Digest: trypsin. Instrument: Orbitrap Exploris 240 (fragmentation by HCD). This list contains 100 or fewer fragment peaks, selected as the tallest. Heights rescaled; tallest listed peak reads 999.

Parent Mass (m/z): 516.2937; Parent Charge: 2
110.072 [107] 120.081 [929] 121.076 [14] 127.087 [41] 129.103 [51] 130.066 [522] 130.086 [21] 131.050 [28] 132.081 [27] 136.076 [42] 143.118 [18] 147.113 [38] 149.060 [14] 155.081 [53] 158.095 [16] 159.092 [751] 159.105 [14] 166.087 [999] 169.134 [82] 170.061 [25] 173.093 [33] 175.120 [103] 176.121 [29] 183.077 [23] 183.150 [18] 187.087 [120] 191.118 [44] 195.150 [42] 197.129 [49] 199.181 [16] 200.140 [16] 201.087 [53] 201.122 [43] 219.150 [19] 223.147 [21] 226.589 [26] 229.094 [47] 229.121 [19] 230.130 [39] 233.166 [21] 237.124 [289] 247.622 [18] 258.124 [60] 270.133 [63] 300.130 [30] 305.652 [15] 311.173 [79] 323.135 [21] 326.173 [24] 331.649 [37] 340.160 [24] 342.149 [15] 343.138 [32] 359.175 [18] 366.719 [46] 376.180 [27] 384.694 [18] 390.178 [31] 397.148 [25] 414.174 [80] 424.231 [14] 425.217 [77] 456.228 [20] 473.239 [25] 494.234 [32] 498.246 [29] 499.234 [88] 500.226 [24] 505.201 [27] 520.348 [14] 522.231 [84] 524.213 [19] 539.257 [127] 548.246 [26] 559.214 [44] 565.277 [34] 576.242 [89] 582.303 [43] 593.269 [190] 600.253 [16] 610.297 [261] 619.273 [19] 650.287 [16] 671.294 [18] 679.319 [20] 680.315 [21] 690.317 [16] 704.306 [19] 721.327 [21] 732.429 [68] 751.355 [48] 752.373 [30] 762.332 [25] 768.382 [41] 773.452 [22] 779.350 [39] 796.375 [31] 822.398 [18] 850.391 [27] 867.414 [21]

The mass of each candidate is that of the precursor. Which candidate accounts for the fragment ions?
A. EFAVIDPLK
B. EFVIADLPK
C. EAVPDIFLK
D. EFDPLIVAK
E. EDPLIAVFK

Option C. b and y ions matched: 1 for A, 2 for B, 5 for C, 1 for D and 1 for E.

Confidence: strong
Matched peaks: {"imm(F)": 120.081, "y6": 732.429, "b2": 201.087, "y1-H2O": 129.103, "y6^2": 366.719, "y1": 147.113, "a2": 173.093, "b2-H2O": 183.077, "y1-NH3": 130.086, "y4": 520.348}